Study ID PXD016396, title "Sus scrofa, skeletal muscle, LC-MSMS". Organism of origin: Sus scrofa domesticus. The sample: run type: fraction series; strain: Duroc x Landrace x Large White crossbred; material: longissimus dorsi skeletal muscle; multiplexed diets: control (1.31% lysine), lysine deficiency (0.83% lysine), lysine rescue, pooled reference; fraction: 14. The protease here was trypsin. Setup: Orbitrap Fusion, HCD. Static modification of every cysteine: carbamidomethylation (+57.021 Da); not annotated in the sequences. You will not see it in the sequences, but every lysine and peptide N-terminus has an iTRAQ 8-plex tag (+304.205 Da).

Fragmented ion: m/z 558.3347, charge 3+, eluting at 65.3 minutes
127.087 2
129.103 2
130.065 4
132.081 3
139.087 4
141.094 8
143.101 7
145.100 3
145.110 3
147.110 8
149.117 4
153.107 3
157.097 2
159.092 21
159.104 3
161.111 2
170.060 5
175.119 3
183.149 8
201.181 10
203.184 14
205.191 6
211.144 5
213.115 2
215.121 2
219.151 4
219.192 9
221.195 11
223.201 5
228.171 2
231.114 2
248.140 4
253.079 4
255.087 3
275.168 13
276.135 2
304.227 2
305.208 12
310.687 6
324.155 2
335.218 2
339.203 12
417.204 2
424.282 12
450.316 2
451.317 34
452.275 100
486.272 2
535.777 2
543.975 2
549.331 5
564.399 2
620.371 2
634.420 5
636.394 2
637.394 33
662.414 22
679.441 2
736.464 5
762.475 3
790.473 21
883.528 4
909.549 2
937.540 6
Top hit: FPIQFVWK, probability 0.99
Modifications: only the fixed ones; Chemical formula: C70[13C]14H125N17[15N]2O16; Calculated monoisotopic mass: 1671.9962 Da; Precursor mass error: -8.3 ppm; Bond coverage: 7 of 7; Residues whose order the peaks leave open: none
Identified fragments: {"159.092": "Imm-W", "183.149": "internal PI-CO", "211.144": "internal PI", "248.140": "internal QF-CO", "276.135": "internal QF", "310.687": "y2-NH3 2+", "339.203": "internal PIQ", "424.282": "a1", "451.317": "y1", "452.275": "b1", "486.272": "internal PIQF", "549.331": "b2", "620.371": "y2-NH3", "634.420": "a3", "637.394": "y2", "662.414": "b3", "736.464": "y3", "762.475": "a4", "790.473": "b4", "883.528": "y4", "909.549": "a5", "937.540": "b5"}